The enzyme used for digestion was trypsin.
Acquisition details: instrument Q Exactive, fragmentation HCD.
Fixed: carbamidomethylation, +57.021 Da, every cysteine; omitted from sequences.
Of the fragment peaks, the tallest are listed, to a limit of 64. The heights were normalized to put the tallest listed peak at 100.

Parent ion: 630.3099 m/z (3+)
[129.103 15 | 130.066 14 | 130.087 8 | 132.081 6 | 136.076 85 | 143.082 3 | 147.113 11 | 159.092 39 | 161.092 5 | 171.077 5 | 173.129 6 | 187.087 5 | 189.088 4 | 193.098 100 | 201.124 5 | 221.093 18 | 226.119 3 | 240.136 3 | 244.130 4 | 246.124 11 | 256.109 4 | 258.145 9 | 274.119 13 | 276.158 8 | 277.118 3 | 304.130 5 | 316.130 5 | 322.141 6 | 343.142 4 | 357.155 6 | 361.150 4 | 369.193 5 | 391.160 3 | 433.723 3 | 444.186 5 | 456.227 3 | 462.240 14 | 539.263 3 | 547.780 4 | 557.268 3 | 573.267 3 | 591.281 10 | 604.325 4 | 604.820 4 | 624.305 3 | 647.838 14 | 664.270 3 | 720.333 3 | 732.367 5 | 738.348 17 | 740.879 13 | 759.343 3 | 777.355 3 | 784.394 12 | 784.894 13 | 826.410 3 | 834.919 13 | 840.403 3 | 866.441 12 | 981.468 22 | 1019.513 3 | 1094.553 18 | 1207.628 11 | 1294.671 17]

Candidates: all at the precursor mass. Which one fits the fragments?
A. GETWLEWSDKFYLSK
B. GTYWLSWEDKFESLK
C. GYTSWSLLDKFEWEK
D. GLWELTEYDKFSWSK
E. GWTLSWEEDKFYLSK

Result: C, GYTSWSLLDKFEWEK. Matches among the b and y ions: 1 for A, 3 for B, 19 for C, 1 for D and 1 for E.

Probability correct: 0.99
Assignments: 147.113: y1, 276.158: y2, 462.240: y3, 591.281: y4, 738.348: y5, 866.441: y6, 433.723: y6^2, 981.468: y7, 1094.553: y8, 547.780: y8^2, 1207.628: y9, 604.325: y9^2, 1294.671: y10, 647.838: y10^2, 740.879: y11^2, 784.394: y12^2, 834.919: y13^2, 221.093: b2, 322.141: b3, 129.103: y1-H2O, 130.087: y1-NH3, 258.145: y2-H2O, 130.066: y2-NH3^2, 573.267: y4-H2O, 720.333: y5-H2O, 539.263: y8-NH3^2, 732.367: y11-NH3^2, 826.410: y13-NH3^2, 304.130: b3-H2O, 391.160: b4-H2O, 664.270: b6-H2O, 777.355: b7-H2O, 193.098: a2, 624.305: precursor-H2O^3, 161.092: int TS-CO, 171.077: int TS-H2O, 173.129: int SL-CO, 189.088: int TS, 201.124: int SL, 244.130: int DK, 246.124: int SW-CO, 256.109: int SW-H2O, 274.119: int SW, 277.118: int FE, 316.130: int EW, 343.142: int SWS-H2O, 361.150: int SWS, 136.076: Imm-Y, 159.092: Imm-W, 784.894: y12^2 M+1